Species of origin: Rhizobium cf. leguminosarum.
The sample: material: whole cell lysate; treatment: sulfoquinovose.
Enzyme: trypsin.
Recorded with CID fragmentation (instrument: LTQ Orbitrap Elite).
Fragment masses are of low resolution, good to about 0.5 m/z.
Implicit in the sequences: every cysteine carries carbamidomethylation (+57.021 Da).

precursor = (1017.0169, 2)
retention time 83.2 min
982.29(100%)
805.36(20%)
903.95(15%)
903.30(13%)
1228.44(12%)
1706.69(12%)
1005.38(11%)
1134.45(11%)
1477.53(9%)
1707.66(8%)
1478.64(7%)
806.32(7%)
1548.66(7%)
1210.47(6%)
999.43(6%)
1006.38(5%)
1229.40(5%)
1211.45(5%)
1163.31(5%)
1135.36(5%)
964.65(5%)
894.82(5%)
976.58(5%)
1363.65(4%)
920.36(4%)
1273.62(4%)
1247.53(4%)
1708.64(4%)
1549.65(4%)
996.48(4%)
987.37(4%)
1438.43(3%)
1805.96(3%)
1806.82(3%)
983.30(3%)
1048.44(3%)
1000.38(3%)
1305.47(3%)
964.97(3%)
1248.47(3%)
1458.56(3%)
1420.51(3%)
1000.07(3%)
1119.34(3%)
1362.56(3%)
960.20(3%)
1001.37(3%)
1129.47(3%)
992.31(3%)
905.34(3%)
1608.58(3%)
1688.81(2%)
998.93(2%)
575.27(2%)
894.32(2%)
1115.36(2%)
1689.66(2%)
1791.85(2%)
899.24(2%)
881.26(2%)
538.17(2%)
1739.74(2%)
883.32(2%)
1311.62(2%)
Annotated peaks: 575.27 -> y5, 805.36 -> y7 +TE, 1005.38 -> y9 +TV, 1134.45 -> y10 +E, 1247.53 -> y11 +L, 1362.56 -> y12 +D, 1477.53 -> y13 +D, 1548.66 -> y14 +A, 1706.69 -> y16 +GT, 903.30 -> y17^2+ +V, 899.24 -> b9, 1129.47 -> b11 +ET, 1228.44 -> b12 +V, 1458.56 -> b14 +TE, 987.37 -> y9-18, 538.17 -> b6-18, 881.26 -> b9-18, 1210.47 -> b12-18, 1311.62 -> b13-18, 806.32 -> y7 isotope, 1006.38 -> y9 isotope, 1135.36 -> y10 isotope, 1229.40 -> b12 isotope, 1248.47 -> y11 isotope, 1478.64 -> y13 isotope, 1549.65 -> y14 isotope, 1707.66 -> y16 isotope
ID: NIVGTADDLETVTESEVIK
Match confidence: near certain, 99%
Modifications: none
Calculated monoisotopic mass: 2032.0212 Da
Error: -1.0 ppm
Explained intensity: 43%
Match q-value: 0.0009
Order taken from the database: N1-I2, G4-T5, T13-E14, S15-K19